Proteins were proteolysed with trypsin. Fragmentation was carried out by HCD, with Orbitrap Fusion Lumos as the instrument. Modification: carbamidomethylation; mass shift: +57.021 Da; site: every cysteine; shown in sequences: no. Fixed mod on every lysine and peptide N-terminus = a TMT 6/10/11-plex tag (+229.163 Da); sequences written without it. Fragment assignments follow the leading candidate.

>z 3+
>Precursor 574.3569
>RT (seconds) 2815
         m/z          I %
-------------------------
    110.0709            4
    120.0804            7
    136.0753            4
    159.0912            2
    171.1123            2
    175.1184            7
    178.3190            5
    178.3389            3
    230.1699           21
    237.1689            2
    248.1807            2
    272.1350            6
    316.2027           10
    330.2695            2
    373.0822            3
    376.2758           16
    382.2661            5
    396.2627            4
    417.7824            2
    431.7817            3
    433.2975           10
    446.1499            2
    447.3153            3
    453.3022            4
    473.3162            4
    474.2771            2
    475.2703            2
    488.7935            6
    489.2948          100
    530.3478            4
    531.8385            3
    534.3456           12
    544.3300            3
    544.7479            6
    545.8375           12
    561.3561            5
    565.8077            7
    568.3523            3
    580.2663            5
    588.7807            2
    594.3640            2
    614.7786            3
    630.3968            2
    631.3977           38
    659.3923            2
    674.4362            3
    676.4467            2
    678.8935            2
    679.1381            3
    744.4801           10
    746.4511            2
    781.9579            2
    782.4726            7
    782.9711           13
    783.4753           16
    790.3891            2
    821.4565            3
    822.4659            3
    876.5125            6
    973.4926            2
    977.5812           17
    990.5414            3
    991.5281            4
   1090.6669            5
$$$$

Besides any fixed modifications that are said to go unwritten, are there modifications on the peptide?
No, none.

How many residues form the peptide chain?
10 residues long.

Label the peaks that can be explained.
y1 = 376.2758; y2 = 433.2975; y3 = 534.3456; y4 = 631.3977; y4++ = 316.2027; y5 = 744.4801; b3++ = 396.2627; b4++ = 431.7817; b5 = 977.5812; b5++ = 489.2948; b6 = 1090.6669; b6++ = 545.8375; b7++ = 594.3640; precursor-H2O+++ = 568.3523; imm(F) = 120.0804; cleaved tag = 230.1699

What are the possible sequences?
KGFADIPTGK - very strong, 99%

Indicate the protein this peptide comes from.
Centromere protein F (CENPF, P49454), residues 2987 to 2996.

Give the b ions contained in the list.
b3, b4, b5, b6 and b7.

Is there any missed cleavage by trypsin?
Missed sites: 1, after K1.